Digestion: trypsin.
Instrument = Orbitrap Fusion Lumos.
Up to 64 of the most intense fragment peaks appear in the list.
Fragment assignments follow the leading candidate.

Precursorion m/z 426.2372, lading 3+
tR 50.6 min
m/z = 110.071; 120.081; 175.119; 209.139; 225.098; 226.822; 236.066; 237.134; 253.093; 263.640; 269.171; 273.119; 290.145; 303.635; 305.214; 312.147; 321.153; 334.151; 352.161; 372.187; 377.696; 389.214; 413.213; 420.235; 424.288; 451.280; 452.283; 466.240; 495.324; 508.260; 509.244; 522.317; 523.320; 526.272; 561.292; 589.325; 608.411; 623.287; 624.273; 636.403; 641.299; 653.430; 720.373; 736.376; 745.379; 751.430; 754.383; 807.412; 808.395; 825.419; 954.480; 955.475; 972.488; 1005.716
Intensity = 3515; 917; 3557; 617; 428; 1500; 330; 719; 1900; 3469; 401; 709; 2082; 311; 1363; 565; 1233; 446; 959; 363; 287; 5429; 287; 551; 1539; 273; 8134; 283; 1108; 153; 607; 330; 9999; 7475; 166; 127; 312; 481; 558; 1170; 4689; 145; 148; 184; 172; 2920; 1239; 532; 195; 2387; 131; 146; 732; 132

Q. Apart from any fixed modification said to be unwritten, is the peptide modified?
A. Yes (a TMTpro tag on the N-terminus).

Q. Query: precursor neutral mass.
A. The neutral mass is 1275.690 Da, from (m/z − 1.00728) × 3.

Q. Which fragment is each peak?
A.
m/z 175.12: y_1+ +R
m/z 290.15: y_2+ +D
m/z 389.21: y_3+ +V
m/z 526.27: y_4+ +H
m/z 263.64: y_4++
m/z 641.30: y_5+ +D
m/z 321.15: y_5++
m/z 754.38: y_6+ +I
m/z 377.70: y_6++
m/z 825.42: y_7+ +A
m/z 413.21: y_7++
m/z 452.28: b_1+ +[TMTpro]-F
m/z 523.32: b_2+ +A
m/z 636.40: b_3+ +I
m/z 751.43: b_4+ +D
m/z 273.12: y_2-NH3+
m/z 372.19: y_3-NH3+
m/z 508.26: y_4-H2O+
m/z 509.24: y_4-NH3+
m/z 623.29: y_5-H2O+
m/z 624.27: y_5-NH3+
m/z 312.15: y_5-H2O++
m/z 736.38: y_6-H2O+
m/z 807.41: y_7-H2O+
m/z 808.40: y_7-NH3+
m/z 424.29: a_1+
m/z 495.32: a_2+
m/z 608.41: a_3+
m/z 420.24: parent-H2O+++
m/z 209.14: internal-HV-CO
m/z 225.10: internal-DH-CO
m/z 237.13: internal-HV
m/z 253.09: internal-DH
m/z 352.16: internal-DHV
m/z 110.07: immonium H
m/z 120.08: immonium F
m/z 305.21: cleaved tag

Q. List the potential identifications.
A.
  [TMTpro]-FAIDHVDR (prob. 99%)

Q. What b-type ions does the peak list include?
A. b1, b2, b3 and b4.